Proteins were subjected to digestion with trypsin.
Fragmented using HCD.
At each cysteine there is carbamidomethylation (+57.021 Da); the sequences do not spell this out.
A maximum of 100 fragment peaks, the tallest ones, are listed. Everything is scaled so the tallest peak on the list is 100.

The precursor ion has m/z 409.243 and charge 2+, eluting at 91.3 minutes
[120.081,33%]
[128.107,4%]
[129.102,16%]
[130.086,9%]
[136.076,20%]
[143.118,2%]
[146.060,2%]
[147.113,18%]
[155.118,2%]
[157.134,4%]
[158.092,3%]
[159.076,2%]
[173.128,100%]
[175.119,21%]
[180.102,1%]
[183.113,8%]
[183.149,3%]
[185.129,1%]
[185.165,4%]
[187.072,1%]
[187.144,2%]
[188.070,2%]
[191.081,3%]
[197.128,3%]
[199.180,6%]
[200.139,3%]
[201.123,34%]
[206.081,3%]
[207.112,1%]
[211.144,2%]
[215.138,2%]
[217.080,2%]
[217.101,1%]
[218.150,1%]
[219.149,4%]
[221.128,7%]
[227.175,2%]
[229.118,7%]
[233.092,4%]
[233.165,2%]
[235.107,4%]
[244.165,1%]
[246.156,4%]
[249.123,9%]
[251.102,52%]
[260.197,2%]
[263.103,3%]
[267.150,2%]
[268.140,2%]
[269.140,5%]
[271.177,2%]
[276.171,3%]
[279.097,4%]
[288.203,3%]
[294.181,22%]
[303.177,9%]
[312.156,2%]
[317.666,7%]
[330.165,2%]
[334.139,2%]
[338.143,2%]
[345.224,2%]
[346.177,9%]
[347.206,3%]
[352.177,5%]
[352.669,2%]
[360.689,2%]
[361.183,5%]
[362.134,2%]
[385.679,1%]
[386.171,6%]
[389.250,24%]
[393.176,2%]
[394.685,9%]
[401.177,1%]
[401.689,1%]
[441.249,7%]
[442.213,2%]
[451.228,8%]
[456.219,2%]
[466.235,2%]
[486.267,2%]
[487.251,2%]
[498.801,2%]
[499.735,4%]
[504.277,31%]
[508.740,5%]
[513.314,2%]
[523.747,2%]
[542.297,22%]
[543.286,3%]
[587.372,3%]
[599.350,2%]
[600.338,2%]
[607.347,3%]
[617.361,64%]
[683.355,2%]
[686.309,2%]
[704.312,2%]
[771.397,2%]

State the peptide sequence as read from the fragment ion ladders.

Precursor m/z 409.243, charge 2+, neutral mass 816.471 Da.

From the C-terminus, the y series, with water plus one proton (19.018) as its origin:
y1 175.119: +156.101 = R
y2 288.203: +113.084 = L/I
y3 389.250: +101.047 = T
y4 504.277: +115.027 = D
y5 617.361: +113.084 = L/I
End of the y ladder to MH+: 200.12 = a gap (could be L/I + S, or T + V, in either order)

These steps get as far as [gap 200.12]LDTLR, leaving the gaps open. L is written for L/I.

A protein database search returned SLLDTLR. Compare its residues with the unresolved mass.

SL weighs 200.116, for the gap of 200.12.
Whole peptide: calculated 816.471 Da, measured 816.471.

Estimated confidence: near certain, 99%
Ion assignments: 158.092 [y1-NH3], 173.128 [a2], 175.119 [y1], 183.113 [b2-H2O], 187.144 [int TL-CO], 197.128 [int TL-H2O], 199.180 [int LL-CO], 201.123 [b2], 215.138 [int TL], 217.080 [int DT], 227.175 [int LL], 229.118 [int LD], 271.177 [y2-NH3], 288.203 [y2], 312.156 [int LDT-H2O], 330.165 [int LDT], 389.250 [y3], 486.267 [y4-H2O], 487.251 [y4-NH3], 504.277 [y4], 599.350 [y5-H2O], 600.338 [y5-NH3], 617.361 [y5]